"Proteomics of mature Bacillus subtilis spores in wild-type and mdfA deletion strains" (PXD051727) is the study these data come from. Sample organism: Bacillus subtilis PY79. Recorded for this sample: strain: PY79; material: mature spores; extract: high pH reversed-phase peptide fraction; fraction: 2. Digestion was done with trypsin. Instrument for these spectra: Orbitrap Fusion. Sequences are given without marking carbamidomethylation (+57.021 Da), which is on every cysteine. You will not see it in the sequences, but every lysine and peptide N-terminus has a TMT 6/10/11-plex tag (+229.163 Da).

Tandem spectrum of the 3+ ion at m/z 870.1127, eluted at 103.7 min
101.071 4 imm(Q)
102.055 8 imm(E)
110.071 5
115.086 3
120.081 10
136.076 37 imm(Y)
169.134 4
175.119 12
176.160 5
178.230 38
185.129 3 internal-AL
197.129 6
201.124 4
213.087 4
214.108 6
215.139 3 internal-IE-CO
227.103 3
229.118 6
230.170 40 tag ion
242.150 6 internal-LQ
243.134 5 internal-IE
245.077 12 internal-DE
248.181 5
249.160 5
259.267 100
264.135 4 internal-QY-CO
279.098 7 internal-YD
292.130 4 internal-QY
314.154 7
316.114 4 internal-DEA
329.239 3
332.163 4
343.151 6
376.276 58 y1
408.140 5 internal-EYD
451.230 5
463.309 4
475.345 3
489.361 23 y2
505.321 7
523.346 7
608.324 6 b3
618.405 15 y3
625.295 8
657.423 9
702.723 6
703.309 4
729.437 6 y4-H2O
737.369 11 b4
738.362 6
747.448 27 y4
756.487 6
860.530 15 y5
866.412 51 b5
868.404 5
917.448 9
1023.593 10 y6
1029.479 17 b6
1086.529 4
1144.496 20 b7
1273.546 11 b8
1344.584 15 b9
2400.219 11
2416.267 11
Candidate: YTNEEYDEALQYIEELK
Probability: 0.90
PTMs: only the fixed ones; Elemental formula: C112[13C]8H180N22[15N]2O40; Share of listed intensity explained: 56%; Bonds covered: 13 of 16; Protein match: Uncharacterized protein YwgA (ywgA, P71046); Residues: 147-163; Species: Bacillus subtilis; Observed mass: 2607.316 Da; Order not shown by the fragments: Y1-N3, L10-Q11